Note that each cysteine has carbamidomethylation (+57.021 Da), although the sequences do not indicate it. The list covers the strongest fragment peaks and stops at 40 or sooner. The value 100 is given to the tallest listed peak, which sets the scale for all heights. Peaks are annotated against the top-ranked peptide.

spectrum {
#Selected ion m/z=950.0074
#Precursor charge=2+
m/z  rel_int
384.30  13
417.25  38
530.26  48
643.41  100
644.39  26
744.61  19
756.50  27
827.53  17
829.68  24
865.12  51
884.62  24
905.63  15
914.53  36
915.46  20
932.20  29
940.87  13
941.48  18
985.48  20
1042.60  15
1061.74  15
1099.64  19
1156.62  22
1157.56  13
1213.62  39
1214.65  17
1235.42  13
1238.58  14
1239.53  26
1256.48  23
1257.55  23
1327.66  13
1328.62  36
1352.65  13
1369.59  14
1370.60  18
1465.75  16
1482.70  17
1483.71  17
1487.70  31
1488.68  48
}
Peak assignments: y3 +ERL at 417.25 | y4 +I at 530.26 | y5 +L at 643.41 | y6 +I at 756.50 | y7 +A at 827.53 | y8 +S at 914.53 | y10 +GA at 1042.60 | y11 +G at 1099.64 | y12 +G at 1156.62 | y13 +G at 1213.62 | y14 +N at 1327.66 | y15 +C at 1487.70 | y15^2 at 744.61 | y17^2 +GI at 829.68 | y18^2 +A at 865.12 | b15 at 1256.48 | b16 +L at 1369.59 | b17 +I at 1482.70 | b19^2 +ER at 884.62 | b15-H2O at 1238.58 | b15-NH3 at 1239.53 | b16-NH3 at 1352.65 | b17-NH3 at 1465.75 | a5 at 384.30 | y9 or b12 at 985.48 | precursor-H2O^2 at 940.87 | y5 M+1 at 644.39 | y8 M+1 at 915.46 | y12 M+1 at 1157.56 | y13 M+1 at 1214.65 | b15 M+1 at 1257.55 | b17 M+1 at 1483.71
Possible sequences:
1. GLAGICNGGGGASAILIERL - 99%
Elemental formula: C80H139N25O26S | Monoisotopic mass: 1898.0044 Da | Precursor mass error: -2.2 ppm | Cleavages seen: 15 of 19 | Precursor neutral mass: 1898.000 Da

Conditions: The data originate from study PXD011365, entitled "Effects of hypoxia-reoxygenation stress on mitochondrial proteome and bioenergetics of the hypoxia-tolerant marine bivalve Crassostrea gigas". The sample derives from Magallana gigas. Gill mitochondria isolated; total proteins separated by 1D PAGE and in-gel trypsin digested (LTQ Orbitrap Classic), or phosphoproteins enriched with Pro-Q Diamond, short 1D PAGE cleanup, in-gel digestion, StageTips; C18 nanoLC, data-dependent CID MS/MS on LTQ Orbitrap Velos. Protease used: trypsin. Fragment tolerance: 0.5 m/z.